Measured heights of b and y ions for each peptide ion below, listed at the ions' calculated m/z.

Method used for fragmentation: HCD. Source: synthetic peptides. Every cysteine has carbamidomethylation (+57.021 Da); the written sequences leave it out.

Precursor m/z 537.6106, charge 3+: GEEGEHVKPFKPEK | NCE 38
* 147.1128,26 [y1]
* 187.0713,57 [b2]
* 276.1554,7 [y2]
* 373.2082,100 [y3]
* 373.2158,100 [y6^2]
* 501.3031,21 [y4]
* 555.3269,15 [y9^2]
* 648.3589,29 [y11^2]
* 648.3715,29 [y5]
* 712.8802,23 [y12^2]
* 738.3053,5 [b7]
* 745.4243,45 [y6]
* 873.5193,24 [y7]
* 972.5877,9 [y8]

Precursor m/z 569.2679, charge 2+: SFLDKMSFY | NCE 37
* 182.0812,100 [y1]
* 235.1077,75 [b2]
* 329.1496,24 [y2]
* 348.1918,8 [b3]
* 675.3171,18 [y5]
* 722.3542,29 [b6]
* 790.3440,25 [y6]
* 809.3862,10 [b7]
* 903.4280,32 [y7]

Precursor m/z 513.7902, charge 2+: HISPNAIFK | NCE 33
* 147.1128,50 [y1]
* 251.1503,78 [b2]
* 275.1426,10 [b5^2]
* 294.1812,71 [y2]
* 310.6612,12 [b6^2]
* 338.1823,23 [b3]
* 407.2653,14 [y3]
* 478.3024,10 [y4]
* 549.2780,30 [b5]
* 620.3151,82 [b6]
* 689.3981,28 [y6]
* 733.3992,33 [b7]
* 776.4301,100 [y7]
* 880.4676,6 [b8]
* 889.5142,31 [y8]

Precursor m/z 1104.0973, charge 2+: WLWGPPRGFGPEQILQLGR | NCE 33
* 175.1190,100 [y1]
* 300.1707,66 [b2]
* 345.2245,27 [y3]
* 543.2714,44 [b4]
* 586.3671,22 [y5]
* 754.8753,25 [b13^2]
* 827.5098,61 [y7]
* 832.9652,26 [y15^2]
* 893.4781,36 [b7]
* 954.5156,25 [y17^2]
* 1110.6266,42 [y10]
* 1314.7164,52 [y12]
* 1380.6848,41 [b12]

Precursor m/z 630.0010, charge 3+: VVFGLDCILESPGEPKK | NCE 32
* 147.1128,12 [y1]
* 199.1441,65 [b2]
* 275.2078,2 [y2]
* 328.1923,10 [y6^2]
* 346.2125,2 [b3]
* 371.7083,3 [y7^2]
* 372.2605,53 [y3]
* 403.2340,3 [b4]
* 492.7717,2 [y9^2]
* 501.3031,2 [y4]
* 516.3181,1 [b5]
* 558.3246,5 [y5]
* 629.3290,15 [y11^2]
* 655.3774,46 [y6]
* 686.8425,16 [y12^2]
* 742.4094,43 [y7]
* 771.8953,28 [y14^2]
* 791.3756,8 [b7]
* 845.4294,100 [y15^2]
* 871.4451,36 [b16^2]
* 871.4520,36 [y8]
* 894.9637,11 [y16^2]
* 904.4597,6 [b8]
* 984.5360,42 [y9]
* 1097.6201,9 [y10]
* 1257.6508,7 [y11]
* 1372.6777,6 [y12]

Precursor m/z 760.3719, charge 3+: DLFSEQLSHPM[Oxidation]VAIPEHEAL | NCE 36
* 132.1019,21 [y1]
* 203.1390,2 [y2]
* 229.1183,100 [b2]
* 332.1816,2 [y3]
* 376.1867,18 [b3]
* 463.2187,6 [b4]
* 469.2405,34 [y4]
* 598.2831,3 [y5]
* 611.8105,7 [y11^2]
* 680.3399,6 [y12^2]
* 695.3359,74 [y6]
* 723.8559,4 [y13^2]
* 780.3979,7 [y14^2]
* 808.4199,8 [y7]
* 879.4570,5 [y8]
* 908.9485,4 [y16^2]
* 952.4645,14 [y17^2]
* 1025.9988,5 [y18^2]
* 1222.6136,10 [y11]

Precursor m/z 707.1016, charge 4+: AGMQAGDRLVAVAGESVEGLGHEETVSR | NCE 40
* 129.0659,31 [b2]
* 175.1190,82 [y1]
* 260.1064,32 [b3]
* 262.1510,20 [y2]
* 361.2194,9 [y3]
* 388.1649,11 [b4]
* 394.1794,17 [b8^2]
* 429.2092,30 [y7^2]
* 450.7214,13 [b9^2]
* 457.7200,25 [y8^2]
* 459.2020,9 [b5]
* 462.2671,26 [y4]
* 500.2556,15 [b10^2]
* 514.2620,14 [y9^2]
* 535.7742,11 [b11^2]
* 542.7727,39 [y10^2]
* 585.3084,10 [b12^2]
* 591.3097,39 [y5]
* 607.2940,29 [y11^2]
* 656.8282,17 [y12^2]
* 700.3442,22 [y13^2]
* 720.3522,52 [y6]
* 787.3516,25 [b8]
* 793.3763,25 [y15^2]
* 813.4139,9 [y24^3]
* 828.8948,13 [y16^2]
* 857.4112,32 [y7]
* 900.4356,24 [b9]
* 914.4326,100 [y8]
* 956.4833,19 [b20^2]
* 999.5040,22 [b10]
* 1027.5167,25 [y9]
* 1070.5411,31 [b11]
* 1084.5382,62 [y10]
* 1213.5808,56 [y11]
* 1399.6812,16 [y13]

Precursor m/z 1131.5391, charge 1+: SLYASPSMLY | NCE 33
* 201.1234,16 [b2]
* 295.1652,17 [y2]
* 364.1867,48 [b3]
* 426.2057,12 [y3]
* 435.2238,20 [b4]
* 513.2377,4 [y4]
* 522.2559,20 [b5]
* 610.2905,100 [y5]
* 697.3225,16 [y6]
* 706.3406,4 [b7]
* 837.3811,7 [b8]
* 950.4652,4 [b9]